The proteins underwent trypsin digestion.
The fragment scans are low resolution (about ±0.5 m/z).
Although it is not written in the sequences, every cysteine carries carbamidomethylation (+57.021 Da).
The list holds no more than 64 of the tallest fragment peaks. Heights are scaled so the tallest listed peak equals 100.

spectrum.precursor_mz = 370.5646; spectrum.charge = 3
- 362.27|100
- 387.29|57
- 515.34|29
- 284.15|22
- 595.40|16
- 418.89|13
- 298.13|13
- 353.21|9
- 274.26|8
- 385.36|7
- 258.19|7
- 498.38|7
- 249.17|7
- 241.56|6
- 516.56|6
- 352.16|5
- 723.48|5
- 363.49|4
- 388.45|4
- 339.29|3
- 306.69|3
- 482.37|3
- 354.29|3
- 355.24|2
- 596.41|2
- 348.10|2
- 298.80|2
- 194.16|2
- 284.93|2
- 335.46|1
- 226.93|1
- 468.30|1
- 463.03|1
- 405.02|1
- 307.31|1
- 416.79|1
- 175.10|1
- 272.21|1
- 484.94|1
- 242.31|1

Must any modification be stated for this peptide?
Nope.

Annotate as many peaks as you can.
y4 2+ = 258.19; b2 = 272.21; y2 = 274.26; b5 2+ = 298.13; b6-H2O 2+ = 353.21; b6 2+ = 362.27; b3 = 385.36; y3 = 387.29; y3 iso1 = 388.45; b7 2+ = 418.89; b4 = 482.37; y4 = 515.34; b5 = 595.40; b5 iso1 = 596.41; b6 = 723.48

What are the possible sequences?
DRIPLQIVR (confidence 99%)

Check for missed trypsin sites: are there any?
1 (after R2).